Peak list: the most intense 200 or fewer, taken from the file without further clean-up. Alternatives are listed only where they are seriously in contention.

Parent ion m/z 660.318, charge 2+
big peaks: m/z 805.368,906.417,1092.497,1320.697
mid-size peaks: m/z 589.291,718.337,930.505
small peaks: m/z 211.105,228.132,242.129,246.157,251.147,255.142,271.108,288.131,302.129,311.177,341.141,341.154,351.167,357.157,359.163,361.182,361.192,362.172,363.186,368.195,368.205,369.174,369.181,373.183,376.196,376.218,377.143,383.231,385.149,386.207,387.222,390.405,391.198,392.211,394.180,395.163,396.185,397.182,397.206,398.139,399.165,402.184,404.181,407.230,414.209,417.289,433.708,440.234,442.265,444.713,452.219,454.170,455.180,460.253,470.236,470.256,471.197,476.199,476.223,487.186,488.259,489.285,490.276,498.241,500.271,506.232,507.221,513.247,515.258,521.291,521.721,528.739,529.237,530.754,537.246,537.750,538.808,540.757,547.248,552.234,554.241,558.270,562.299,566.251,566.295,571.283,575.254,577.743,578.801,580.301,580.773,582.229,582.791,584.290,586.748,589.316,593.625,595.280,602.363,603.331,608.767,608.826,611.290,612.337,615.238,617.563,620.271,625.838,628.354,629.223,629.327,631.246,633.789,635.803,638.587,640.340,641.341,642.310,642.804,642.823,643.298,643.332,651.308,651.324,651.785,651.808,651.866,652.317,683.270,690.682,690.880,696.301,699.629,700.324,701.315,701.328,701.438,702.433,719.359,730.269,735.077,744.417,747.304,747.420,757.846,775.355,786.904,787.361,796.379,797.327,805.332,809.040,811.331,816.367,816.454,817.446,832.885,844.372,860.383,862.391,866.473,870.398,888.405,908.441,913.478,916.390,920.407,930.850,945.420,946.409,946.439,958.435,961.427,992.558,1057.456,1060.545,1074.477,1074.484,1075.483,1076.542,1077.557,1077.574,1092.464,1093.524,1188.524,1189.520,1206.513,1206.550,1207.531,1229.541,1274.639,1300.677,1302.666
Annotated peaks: y2 +AR at 246.157 | y3 +D at 361.182 | y4 +V at 460.253 | y5 +E at 589.291 | y6 +E at 718.337 | y7 +S at 805.368 | y8 +T at 906.417 | y9 +W at 1092.497 | y10 +N at 1206.550 | b2 +LN at 228.132 | b3 +W at 414.209 | b4 +T at 515.258 | b7 +SEE at 860.383 | b9 +VD at 1074.477 | y5-18 at 571.283 | y6-18 at 700.324 | y6-17 at 701.315 | y7-18 at 787.361 | y7-18^2+ at 394.180 | y8-18 at 888.405 | y8-18^2+ at 444.713 | y9-18 at 1074.484 | y9-17 at 1075.483 | y10-18 at 1188.524 | b2-17 at 211.105 | b3-17 at 397.182 | b4-17 at 498.241 | b5-18 at 584.290 | b9-17 at 1057.456 | prec-18^2+ at 651.308 | prec-17^2+ at 651.808 | y6-18 M+1 at 701.328 | y10-18 M+1 at 1189.520
Match: LNWTSEEVDAR
Match confidence: 0.99
Modifications: none
Bond coverage: 9 of 10
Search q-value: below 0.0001
Probable co-eluting peptide: DKFNDVILNSR [z=2] - y3 at 376.196 | b3 at 391.198 | y5 at 602.363 | b5 at 620.271 | y7 at 816.454 | y8 at 930.505 | y9 at 1077.574

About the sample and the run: The sample under study is from Chryseobacterium nematophagum. Conditions of this sample: material: culture supernatant (secreted proteins); time: overnight culture; extract: TCA precipitation. Protease for the digest: trypsin. For these measurements the instrument was timsTOF HT.